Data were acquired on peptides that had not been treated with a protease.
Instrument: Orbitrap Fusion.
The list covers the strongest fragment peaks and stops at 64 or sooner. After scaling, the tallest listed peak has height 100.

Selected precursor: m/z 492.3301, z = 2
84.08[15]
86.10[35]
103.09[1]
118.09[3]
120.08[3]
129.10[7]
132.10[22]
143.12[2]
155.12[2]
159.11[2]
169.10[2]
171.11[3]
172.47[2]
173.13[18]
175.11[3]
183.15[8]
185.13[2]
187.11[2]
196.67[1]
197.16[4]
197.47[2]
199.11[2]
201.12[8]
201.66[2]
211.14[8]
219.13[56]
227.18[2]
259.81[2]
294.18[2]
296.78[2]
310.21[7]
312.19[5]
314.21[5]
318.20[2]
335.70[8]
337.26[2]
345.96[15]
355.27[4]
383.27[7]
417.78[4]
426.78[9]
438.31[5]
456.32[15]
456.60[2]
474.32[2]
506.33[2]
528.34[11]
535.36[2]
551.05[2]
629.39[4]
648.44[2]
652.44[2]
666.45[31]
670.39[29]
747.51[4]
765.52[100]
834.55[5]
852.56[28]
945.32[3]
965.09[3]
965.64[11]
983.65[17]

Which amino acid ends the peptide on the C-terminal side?
Leucine or isoleucine, written L/I.

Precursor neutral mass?
By the relation M = (m/z − 1.00728) × 2, M is 982.646 Da.

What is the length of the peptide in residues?
9 residues.

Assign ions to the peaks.
132.10 y1+; 219.13 y2+; 318.20 y3+; 528.34 y5+; 629.39 y6+; 355.27 b3+; 456.32 b4+; 666.45 b6+; 765.52 b7+; 383.27 b7++; 852.56 b8+; 426.78 b8++; 201.12 y2-H2O+; 337.26 b3-H2O+; 438.31 b4-H2O+; 535.36 b5-H2O+; 648.44 b6-H2O+; 747.51 b7-H2O+; 834.55 b8-H2O+; 417.78 b8-H2O++; 983.65 precursor+; 159.11 int VS-CO; 169.10 int VS-H2O; 171.11 int TP-CO; 183.15 int PL-CO; 187.11 int VS; 199.11 int TP; 211.14 int PL; 227.18 int IL; 294.18 int LTP-H2O; 310.21 int PLV; 312.19 int LTP; 86.10 L/I immonium

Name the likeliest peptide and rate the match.
KILTPLVSL
Reliability: 0.99
Not ruled out: -

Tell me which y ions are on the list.
y1, y2, y3, y5 and y6.

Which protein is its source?
Glyoxalase domain-containing protein 4 (GLOD4, Q9HC38), residues 239 to 247.

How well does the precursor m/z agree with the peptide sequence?
The theoretical m/z is 492.3286, which gives an error of +3.0 ppm.